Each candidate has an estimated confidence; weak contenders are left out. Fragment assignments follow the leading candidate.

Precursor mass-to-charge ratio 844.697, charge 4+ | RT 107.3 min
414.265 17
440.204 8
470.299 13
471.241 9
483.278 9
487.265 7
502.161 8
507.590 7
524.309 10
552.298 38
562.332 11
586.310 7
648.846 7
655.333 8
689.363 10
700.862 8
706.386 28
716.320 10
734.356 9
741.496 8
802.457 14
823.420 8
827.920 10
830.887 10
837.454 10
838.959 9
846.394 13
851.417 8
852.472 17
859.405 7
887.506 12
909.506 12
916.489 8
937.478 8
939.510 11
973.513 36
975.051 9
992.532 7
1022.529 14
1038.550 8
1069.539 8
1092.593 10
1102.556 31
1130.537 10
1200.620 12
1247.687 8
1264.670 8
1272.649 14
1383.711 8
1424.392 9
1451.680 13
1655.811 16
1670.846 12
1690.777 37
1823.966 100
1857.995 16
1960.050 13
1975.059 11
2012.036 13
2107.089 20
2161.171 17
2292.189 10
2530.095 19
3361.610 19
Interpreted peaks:
414.265 y(4)
689.363 y(6)
802.457 y(7)
916.489 y(8)
973.513 y(9)
487.265 y(9)^2
1102.556 y(10)
1272.649 y(12)
700.862 y(13)^2
1823.966 y(18)
2161.171 b(25)
1038.550 y(10)-64
Candidate peptides:
1) GSLGATGEIKGPTVGGGLPGIGVQGLEGNLQM[+15.9949]PGIK: probable, 90%
Chemical formula: C146H247N41O48S
Monoisotopic mass: 3374.7868 Da
Taxon: Homo sapiens
Stretches of unproven order: G1-L18, P19-V23, Q31-M32, P33-K36

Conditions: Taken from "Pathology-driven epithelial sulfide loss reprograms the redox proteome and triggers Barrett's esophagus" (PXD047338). The analysed material came from Homo sapiens. Recorded for this sample: material: esophageal biopsy. The proteins had been digested by trypsin. Mass spectrometer used: timsTOF Pro 2.